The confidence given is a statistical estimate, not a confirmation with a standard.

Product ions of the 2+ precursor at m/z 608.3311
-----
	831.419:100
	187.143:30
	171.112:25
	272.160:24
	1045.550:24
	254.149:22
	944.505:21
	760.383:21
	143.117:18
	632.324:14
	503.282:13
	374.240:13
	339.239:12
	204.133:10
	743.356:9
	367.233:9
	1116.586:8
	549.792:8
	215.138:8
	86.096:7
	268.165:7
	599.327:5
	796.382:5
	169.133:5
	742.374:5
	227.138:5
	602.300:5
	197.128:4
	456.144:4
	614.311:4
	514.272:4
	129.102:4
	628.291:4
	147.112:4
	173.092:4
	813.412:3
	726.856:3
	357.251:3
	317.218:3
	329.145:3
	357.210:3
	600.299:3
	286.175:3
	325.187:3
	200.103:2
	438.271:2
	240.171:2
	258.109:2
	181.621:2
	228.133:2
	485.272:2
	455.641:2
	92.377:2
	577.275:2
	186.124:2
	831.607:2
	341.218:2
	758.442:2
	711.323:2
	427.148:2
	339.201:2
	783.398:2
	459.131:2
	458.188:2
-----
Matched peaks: {"86.096": "L/I immonium", "129.102": "y1-H2O", "143.117": "a2", "147.112": "y1", "171.112": "b2", "173.092": "int AT", "186.124": "y2-H2O", "187.143": "int TI-CO", "197.128": "int TI-H2O", "200.103": "int AQ", "204.133": "y2", "215.138": "int TI", "228.133": "int GLG", "254.149": "b3-H2O", "258.109": "int QE", "268.165": "int ATI-H2O", "272.160": "b3", "286.175": "int ATI", "317.218": "y3", "329.145": "int AQE", "357.210": "y4-NH3", "367.233": "b4-H2O", "374.240": "y4", "438.271": "b5-H2O", "458.188": "int AQEE", "485.272": "y5-H2O", "503.282": "y5", "514.272": "y10-H2O^2+", "549.792": "y11-H2O^2+", "599.327": "prec-H2O^2+", "614.311": "y6-H2O", "632.324": "y6", "742.374": "y7-H2O", "743.356": "y7-NH3", "760.383": "y7", "813.412": "y8-H2O", "831.419": "y8", "944.505": "y9", "1045.550": "y10", "1116.586": "y11"}
Call: VATIAQEEGLGK (confidence 99%)
Modifications: none
Molecular formula: C52H90N14O19
Calculated monoisotopic mass: 1214.6507 Da
Precursor mass error: -2.5 ppm
Explained intensity: 86%
Bond coverage: 11 of 11
Protein match: Glycerol-3-phosphate dehydrogenase SDP6, mitochondrial (SDP6, Q9SS48)
Stretches of unproven order: none

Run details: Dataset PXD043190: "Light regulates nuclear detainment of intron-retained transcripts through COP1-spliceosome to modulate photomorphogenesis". The sample originates from Arabidopsis thaliana. Recorded for this sample: genotype: DCS3 overexpression (HA tag); treatment: immunoprecipitation bait DCS3 (HA tag). The protein sample was treated with trypsin for digestion. Fragmentation was carried out by HCD, with Orbitrap Fusion as the instrument.